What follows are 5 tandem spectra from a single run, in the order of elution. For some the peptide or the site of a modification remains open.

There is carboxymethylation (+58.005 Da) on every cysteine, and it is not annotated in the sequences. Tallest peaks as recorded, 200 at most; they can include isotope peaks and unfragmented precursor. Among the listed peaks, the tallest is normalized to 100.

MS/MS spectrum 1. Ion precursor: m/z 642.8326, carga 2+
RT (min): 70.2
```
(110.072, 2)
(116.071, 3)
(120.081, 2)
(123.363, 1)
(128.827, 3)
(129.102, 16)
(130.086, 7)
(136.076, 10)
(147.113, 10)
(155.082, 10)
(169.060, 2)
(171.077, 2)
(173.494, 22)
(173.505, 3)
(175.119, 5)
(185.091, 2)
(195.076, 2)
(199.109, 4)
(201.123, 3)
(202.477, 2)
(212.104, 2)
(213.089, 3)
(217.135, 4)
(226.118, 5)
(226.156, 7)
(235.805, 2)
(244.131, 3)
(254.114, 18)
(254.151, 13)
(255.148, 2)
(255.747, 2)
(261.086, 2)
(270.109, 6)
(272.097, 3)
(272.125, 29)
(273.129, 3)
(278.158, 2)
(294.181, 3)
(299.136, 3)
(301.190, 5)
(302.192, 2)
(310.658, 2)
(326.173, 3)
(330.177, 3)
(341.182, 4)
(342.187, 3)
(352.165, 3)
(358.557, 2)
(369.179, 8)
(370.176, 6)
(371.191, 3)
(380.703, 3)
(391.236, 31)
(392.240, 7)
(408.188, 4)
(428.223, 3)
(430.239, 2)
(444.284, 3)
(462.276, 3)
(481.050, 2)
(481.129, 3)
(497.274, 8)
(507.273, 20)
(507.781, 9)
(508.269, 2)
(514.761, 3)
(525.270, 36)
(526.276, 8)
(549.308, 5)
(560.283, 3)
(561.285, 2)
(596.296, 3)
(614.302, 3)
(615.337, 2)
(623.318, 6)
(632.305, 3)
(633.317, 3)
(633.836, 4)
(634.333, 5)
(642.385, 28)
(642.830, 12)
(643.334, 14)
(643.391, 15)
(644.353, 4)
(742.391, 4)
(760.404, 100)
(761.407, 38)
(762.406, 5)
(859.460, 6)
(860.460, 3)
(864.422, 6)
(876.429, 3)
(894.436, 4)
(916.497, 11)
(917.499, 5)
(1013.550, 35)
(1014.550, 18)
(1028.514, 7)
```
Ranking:
1. (+27.99)-KDPGVPNSAPFK (0.50)
2. K(+27.99)DPGVPNSAPFK (0.30)
3. something else (0.20)
Positional isomers that this scan does not fully resolve.
Precursor neutral mass: 1283.651 Da
Fragment matches under the best match:
- 147.113: y1 +K
- 294.181: y2 +F
- 391.236: y3 +P
- 462.276: y4 +A
- 549.308: y5 +S
- 760.404: y7 +PN
- 380.703: y7²⁺
- 859.460: y8 +V
- 430.239: y8²⁺
- 916.497: y9 +G
- 1013.550: y10 +P
- 507.273: y10²⁺
- 272.125: b2 +(+27.99)-KD
- 369.179: b3 +P
- 525.270: b5 +GV
- 894.436: b9
- 130.086: y1-NH3
- 742.391: y7-H2O
- 254.114: b2-H2O
- 408.188: b4-H2O
- 876.429: b9-H2O
- 129.102: a1
- 244.131: a2
- 341.182: a3
- 497.274: a5
- 633.836: parent-H2O²⁺
- 634.333: parent-NH3²⁺
- 155.082: PG internal
- 185.091: DP-CO internal
- 212.104: PN internal
- 213.089: DP internal
- 254.151: PGV internal
- 270.109: DPG internal
- 299.136: PNS internal
- 370.176: PNSA internal
- 120.081: immonium F
- 273.129: b2+i
- 392.240: y3+i
- 526.276: b5+i
- 761.407: y7+i
- 762.406: y7+2i
- 860.460: y8+i
- 917.499: y9+i
- 1014.550: y10+i

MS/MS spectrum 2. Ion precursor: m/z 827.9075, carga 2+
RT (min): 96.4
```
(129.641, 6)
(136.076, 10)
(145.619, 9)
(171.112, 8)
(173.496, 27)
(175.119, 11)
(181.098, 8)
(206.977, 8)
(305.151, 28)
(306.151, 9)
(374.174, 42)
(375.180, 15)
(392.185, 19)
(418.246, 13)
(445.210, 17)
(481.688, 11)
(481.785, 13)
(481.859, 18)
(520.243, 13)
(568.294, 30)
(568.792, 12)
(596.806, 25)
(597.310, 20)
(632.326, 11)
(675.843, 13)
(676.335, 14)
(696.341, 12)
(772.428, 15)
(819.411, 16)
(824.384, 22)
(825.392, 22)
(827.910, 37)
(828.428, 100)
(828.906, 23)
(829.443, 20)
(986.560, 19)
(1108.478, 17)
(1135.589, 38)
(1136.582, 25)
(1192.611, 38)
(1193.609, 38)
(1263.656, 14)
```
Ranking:
1. (+27.99)-YLSAGPTLQYDKDR (0.90)
Taxon: Homo sapiens; Precursor neutral mass: 1653.800 Da
Fragment matches:
- 175.119: y1 +R
- 418.246: y3 +KD
- 696.341: y5 +YD
- 824.384: y6 +Q
- 1135.589: y9 +PTL
- 568.294: y9²⁺
- 1192.611: y10 +G
- 596.806: y10²⁺
- 1263.656: y11 +A
- 632.326: y11²⁺
- 675.843: y12²⁺ +S
- 305.151: b2 +(+27.99)-YL
- 392.185: b3 +S
- 520.243: b5 +AG
- 374.174: b3-H2O
- 445.210: b4-H2O
- 819.411: parent-NH3²⁺
- 827.910: parent²⁺
- 136.076: immonium Y
- 375.180: b3-H2O+i
- 568.792: y9²⁺+i
- 597.310: y10²⁺+i
- 825.392: y6+i
- 1193.609: y10+i

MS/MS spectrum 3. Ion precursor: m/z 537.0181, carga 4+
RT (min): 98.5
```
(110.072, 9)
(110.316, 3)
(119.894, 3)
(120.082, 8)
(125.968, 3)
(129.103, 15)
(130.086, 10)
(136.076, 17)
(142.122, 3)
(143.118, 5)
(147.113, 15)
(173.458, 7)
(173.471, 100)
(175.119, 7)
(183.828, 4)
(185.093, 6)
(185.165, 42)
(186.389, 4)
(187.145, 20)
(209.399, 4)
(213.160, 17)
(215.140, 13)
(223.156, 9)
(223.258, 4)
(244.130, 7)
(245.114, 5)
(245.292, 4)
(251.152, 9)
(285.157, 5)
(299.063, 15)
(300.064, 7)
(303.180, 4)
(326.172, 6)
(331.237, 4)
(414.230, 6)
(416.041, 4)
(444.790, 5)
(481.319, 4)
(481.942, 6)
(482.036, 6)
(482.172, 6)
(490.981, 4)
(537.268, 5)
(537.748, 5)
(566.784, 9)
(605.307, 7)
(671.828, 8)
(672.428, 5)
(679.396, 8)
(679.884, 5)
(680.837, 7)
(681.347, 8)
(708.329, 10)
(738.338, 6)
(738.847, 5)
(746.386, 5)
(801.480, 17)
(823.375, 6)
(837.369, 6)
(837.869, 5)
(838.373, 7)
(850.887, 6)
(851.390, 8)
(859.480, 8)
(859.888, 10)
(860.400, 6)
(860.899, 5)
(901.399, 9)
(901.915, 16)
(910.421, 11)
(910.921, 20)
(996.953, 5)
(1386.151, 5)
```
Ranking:
1. IVITGDADIDHDQALAQAIK + a calcium ion in place of two protons (+37.947 Da) (site open) (0.40)
2. something else (0.60)
Precursor neutral mass: 2144.043 Da
Fragment matches:
- 147.113: y1 +K
- 331.237: y3 +AI
- 566.784: y10²⁺
- 680.837: y12²⁺ +ID
- 738.338: y13²⁺ +D
- 859.888: y16²⁺ +GDA
- 910.421: y17²⁺ +T
- 213.160: b2 +IV
- 129.103: y1-H2O
- 130.086: y1-NH3
- 671.828: y12-H2O²⁺
- 850.887: y16-H2O²⁺
- 851.390: y16-NH3²⁺
- 901.399: y17-H2O²⁺
- 901.915: y17-NH3²⁺
- 185.165: a2
- 110.072: immonium H
- 910.921: y17²⁺+i

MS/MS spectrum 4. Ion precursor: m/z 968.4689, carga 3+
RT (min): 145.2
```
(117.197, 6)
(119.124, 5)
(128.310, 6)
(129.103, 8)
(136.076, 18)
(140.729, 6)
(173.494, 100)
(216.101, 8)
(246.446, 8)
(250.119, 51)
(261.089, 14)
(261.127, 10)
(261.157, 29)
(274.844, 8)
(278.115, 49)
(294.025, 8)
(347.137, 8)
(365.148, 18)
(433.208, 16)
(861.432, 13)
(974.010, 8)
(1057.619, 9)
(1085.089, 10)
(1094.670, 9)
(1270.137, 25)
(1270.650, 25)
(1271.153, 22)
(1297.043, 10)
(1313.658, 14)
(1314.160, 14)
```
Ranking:
1. NYSPYYNTIDDLKDQIVDLTVGN(+0.98)NK (0.55)
2. something else (0.45)
Precursor neutral mass: 2902.385 Da
Fragment matches:
- 261.157: y2 +NK
- 433.208: y4 +GN(+0.98)
- 861.432: y8
- 1270.137: y22²⁺
- 1313.658: y23²⁺ +S
- 278.115: b2 +NY
- 365.148: b3 +S
- 129.103: y1-H2O
- 261.089: b2-NH3
- 347.137: b3-H2O
- 250.119: a2
- 216.101: NT internal
- 261.127: PY internal
- 136.076: immonium Y
- 1270.650: y22²⁺+i
- 1271.153: y22²⁺+2i
- 1314.160: y23²⁺+i

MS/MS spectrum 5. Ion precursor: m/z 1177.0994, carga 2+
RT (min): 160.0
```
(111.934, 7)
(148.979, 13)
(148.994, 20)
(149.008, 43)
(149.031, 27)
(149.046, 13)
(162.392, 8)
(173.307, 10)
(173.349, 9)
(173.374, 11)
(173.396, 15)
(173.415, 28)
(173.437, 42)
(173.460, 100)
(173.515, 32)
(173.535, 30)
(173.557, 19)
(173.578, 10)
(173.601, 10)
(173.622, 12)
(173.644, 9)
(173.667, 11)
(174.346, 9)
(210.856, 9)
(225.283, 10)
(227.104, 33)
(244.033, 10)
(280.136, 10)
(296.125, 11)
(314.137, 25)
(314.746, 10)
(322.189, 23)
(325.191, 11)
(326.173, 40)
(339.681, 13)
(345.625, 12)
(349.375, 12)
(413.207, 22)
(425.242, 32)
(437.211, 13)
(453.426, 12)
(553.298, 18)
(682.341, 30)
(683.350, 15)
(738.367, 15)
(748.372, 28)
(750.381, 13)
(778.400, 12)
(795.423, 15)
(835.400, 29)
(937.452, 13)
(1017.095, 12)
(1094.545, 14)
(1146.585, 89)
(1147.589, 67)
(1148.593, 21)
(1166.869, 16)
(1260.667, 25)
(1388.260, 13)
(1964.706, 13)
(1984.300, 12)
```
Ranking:
1. (+27.99)-STPVPEVVQELPLTSPVDDFR (0.35)
2. something else (0.65)
Precursor neutral mass: 2352.184 Da
Fragment matches:
- 322.189: y2 +FR
- 437.211: y3 +D
- 748.372: y6 +PVD
- 835.400: y7 +S
- 1146.585: y10 +PLT
- 314.137: b3 +(+27.99)-STP
- 413.207: b4 +V
- 738.367: b7 +PEV
- 1094.545: b10 +VQE
- 750.381: y13-NH3²⁺
- 296.125: b3-H2O
- 326.173: VPE internal
- 425.242: VPEV internal
- 553.298: PEVVQ internal
- 682.341: PEVVQE internal
- 683.350: PEVVQE internal+i
- 1147.589: y10+i
- 1148.593: y10+2i

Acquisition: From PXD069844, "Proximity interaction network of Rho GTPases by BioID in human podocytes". Biological source: Homo sapiens. Recorded for this sample: material: immortalized podocytes, streptavidin pulldown; treatment: BioID bait Rac1; genotype: wild type. Protein digestion was performed with trypsin. Acquired on Orbitrap Fusion.